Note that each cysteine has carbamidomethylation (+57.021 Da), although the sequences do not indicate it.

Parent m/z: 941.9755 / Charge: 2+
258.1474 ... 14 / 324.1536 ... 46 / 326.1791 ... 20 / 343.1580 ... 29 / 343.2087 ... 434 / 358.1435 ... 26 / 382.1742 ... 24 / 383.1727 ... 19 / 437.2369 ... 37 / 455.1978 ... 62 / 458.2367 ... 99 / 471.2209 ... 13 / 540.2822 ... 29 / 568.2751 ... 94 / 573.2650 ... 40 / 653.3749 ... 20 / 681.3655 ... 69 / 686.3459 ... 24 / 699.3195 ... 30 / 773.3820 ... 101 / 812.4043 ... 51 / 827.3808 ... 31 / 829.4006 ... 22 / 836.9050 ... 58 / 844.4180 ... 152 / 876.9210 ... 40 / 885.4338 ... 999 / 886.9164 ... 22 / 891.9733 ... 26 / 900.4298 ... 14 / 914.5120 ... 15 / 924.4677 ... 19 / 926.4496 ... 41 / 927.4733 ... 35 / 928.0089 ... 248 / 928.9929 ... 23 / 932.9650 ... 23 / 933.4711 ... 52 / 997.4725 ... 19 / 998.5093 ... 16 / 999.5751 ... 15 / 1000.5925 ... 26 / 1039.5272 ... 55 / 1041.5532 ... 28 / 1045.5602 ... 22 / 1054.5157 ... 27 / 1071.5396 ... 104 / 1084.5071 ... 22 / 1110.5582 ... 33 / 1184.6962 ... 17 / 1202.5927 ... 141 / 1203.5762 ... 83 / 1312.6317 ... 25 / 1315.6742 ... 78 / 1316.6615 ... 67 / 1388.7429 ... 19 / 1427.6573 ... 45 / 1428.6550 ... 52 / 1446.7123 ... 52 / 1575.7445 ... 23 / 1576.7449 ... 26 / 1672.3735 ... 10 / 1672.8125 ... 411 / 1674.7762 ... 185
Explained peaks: 343.21 = y(3), 458.24 = y(4), 573.27 = y(5), 686.35 = y(6), 773.38 = y(7), 844.42 = y(8), 1071.54 = y(10), 1202.59 = y(11), 1315.67 = y(12), 1446.71 = y(13), 1575.74 = y(14), 1672.81 = y(15), 836.91 = y(15)(2+), 885.43 = y(16)(2+), 437.24 = b(4), 568.28 = b(5), 681.37 = b(6), 812.40 = b(7), 1039.53 = b(9), 1110.56 = b(10), 326.18 = y(3)-17, 827.38 = y(8)-17, 926.45 = y(9)-17, 1054.52 = y(10)-17, 876.92 = y(16)-17(2+), 540.28 = a(5), 932.97 = prec-18(2+), 933.47 = prec-17(2+), 258.15 = internal VAS, 324.15 = internal PPE, 358.14 = internal PEM, 455.20 = internal PPEM, 699.32 = internal PPEMLM, 1576.74 = y(14) 13C
Top candidate: IPPEMLMQVASIDDPAR [high, 99%]
Monoisotopic mass: 1881.9329 Da
Error: +1.9 ppm
Bonds covered: 13 of 16
Precursor neutral mass: 1881.936 Da
Order taken from the database: Q8-V9, P15-R17

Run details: The sample comes from Myxococcus xanthus DK 1622. The protein sample was treated with trypsin for digestion. For these measurements the instrument was Orbitrap Exploris 480 and fragmentation was done by HCD.